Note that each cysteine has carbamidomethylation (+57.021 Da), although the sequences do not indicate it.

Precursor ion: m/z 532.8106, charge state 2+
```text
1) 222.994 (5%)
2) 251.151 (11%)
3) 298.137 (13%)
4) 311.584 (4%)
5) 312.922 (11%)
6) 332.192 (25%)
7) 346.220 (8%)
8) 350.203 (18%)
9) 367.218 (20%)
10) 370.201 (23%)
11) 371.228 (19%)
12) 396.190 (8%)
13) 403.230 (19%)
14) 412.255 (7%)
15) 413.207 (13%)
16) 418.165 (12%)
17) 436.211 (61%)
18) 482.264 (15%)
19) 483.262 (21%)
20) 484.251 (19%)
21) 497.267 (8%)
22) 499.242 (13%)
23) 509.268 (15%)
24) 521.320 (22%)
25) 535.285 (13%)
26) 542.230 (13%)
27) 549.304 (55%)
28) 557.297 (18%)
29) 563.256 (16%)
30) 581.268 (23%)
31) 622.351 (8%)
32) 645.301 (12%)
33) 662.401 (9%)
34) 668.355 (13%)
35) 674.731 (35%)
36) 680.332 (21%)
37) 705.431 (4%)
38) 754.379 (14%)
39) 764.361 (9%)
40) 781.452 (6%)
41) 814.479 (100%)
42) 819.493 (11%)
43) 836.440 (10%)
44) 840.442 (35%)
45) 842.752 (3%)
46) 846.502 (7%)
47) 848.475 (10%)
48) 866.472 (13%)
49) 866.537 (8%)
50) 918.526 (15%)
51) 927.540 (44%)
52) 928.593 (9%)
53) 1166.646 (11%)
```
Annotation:
251.151: b2
332.192: y3
367.218: b7²⁺
403.230: y4
412.255: internal IANL
521.320: a5
549.304: b5
662.401: b6
814.479: y8
918.526: b9
Proposed peptide: HIANLLANAK
Estimated confidence: 0.98
Modifications: none; Formula: C47H81N15O13; Intensity explained: 30%; Backbone bonds with an ion: 5 of 9; Source protein: NAD-capped RNA hydrolase NUDT12 (Nudt12, Q9DCN1); Location: 93-102; Organism: Mus musculus; Order not shown by the fragments: H1-I2, A3-L5, N8-A9

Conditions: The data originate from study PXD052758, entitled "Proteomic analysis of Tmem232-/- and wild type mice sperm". In terms of species, the sample is from Mus musculus. The digestion used trypsin. The mass spectrometer used for acquisition was timsTOF Pro. The software merged each recognised isotope cluster into one peak at charge 1.